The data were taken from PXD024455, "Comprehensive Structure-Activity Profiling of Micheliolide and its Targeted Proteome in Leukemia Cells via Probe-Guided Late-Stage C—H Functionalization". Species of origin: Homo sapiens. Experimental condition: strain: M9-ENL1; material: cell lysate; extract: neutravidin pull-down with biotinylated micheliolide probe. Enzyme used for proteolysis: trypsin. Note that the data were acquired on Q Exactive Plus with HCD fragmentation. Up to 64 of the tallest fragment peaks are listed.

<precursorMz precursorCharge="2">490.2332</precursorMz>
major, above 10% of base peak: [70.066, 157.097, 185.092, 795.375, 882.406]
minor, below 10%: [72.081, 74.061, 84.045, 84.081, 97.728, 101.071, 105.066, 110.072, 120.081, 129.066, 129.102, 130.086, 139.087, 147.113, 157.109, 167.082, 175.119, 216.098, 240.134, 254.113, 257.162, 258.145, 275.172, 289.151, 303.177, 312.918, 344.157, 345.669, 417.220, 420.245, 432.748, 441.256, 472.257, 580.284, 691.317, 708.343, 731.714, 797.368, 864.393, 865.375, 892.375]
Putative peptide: PSSQYNQR
ID confidence: high
Theoretical neutral mass: 978.4519 Da
Mass error: -0.1 ppm
Matched intensity: 81%
Neutral mass: 978.452 Da
Order taken from the database: none
What each peak is: 70.066 [imm. P] | 84.045 [imm. Q-NH3] | 101.071 [imm. Q] | 157.097 [a2] | 157.109 [y1-H2O] | 167.082 [b2-H2O] | 175.119 [y1] | 185.092 [b2] | 216.098 [int SQ] | 254.113 [b3-H2O] | 303.177 [y2] | 417.220 [y3] | 580.284 [y4] | 691.317 [y5-NH3] | 708.343 [y5] | 795.375 [y6] | 864.393 [y7-H2O] | 865.375 [y7-NH3] | 882.406 [y7]